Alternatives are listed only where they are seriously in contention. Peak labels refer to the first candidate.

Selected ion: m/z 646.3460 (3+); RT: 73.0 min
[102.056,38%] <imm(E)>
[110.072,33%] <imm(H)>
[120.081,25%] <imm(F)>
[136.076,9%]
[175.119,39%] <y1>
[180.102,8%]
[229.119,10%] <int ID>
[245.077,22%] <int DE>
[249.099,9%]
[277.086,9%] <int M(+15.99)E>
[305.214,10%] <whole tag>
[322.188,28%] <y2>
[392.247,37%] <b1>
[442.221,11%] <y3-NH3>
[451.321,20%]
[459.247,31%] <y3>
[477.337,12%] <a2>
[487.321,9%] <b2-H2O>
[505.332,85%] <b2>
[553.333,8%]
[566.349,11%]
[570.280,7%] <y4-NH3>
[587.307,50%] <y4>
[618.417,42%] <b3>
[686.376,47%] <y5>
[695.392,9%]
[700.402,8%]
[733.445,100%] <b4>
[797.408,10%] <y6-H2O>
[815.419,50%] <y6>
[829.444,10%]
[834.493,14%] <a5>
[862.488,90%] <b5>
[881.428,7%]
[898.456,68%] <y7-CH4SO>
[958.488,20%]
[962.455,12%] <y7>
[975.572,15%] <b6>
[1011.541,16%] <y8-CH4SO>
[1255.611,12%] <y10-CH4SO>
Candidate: (+304.21)-SLIDELM(+15.99)EVQHFR
Estimated probability: 0.99
Formula: C79[13C]7H138N20[15N]2O26S | Theoretical neutral mass: 1936.0049 Da | Intensity explained: 89% | Cleavages seen: 12 of 12 | Taxon: Mus musculus | Neutral mass: 1936.016 Da

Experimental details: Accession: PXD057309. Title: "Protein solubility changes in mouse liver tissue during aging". Material from Mus musculus was analysed. The study examines how protein solubility changes in mouse liver with age, profiling soluble and insoluble (insolubilome) protein fractions. Liver tissue fractions from mice of different ages were TMT 18-plex labelled, pooled and fractionated, so each run holds all conditions. Conditions of this sample: run type: fraction series; material: liver; fraction: 40. The digesting enzyme was trypsin. The peptide ions were fragmented by HCD; the mass spectrometer was Orbitrap Exploris 480.